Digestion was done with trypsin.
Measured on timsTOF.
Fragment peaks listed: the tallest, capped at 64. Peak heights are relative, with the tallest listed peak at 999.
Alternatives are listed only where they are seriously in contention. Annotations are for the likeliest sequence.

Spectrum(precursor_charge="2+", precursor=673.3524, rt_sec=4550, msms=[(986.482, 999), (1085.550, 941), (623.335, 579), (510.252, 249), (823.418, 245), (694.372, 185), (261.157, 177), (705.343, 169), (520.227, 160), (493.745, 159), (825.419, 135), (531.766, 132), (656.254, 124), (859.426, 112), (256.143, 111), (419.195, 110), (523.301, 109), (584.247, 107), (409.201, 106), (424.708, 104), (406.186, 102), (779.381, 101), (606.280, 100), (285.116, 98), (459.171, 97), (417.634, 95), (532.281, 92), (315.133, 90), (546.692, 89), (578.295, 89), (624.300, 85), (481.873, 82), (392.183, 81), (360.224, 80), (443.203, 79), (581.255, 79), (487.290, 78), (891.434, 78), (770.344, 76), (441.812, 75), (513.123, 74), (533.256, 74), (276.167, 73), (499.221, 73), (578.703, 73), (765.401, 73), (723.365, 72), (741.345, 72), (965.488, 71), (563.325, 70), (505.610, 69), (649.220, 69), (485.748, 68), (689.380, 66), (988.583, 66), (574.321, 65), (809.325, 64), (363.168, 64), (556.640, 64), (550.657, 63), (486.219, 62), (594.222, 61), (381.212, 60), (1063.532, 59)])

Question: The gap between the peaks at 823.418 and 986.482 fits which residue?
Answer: Subtraction gives 163.064, which matches the residue mass of tyrosine (Y) (163.063).

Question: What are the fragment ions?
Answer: 381.212 -> y3 +YAK; 510.252 -> y4 +E; 623.335 -> y5 +L; 694.372 -> y6 +A; 823.418 -> y7 +E; 986.482 -> y8 +Y; 493.745 -> y8(2+); 1085.550 -> y9 +V; 261.157 -> b2 +FL; 360.224 -> b3 +V; 523.301 -> b4 +Y; 723.365 -> b6 +EA; 965.488 -> b8 +LE; 705.343 -> b6-H2O

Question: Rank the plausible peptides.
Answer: FLVYEALEYAK [0.99]

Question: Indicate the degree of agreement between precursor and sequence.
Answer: Calc. m/z 673.3556, error -4.7 ppm.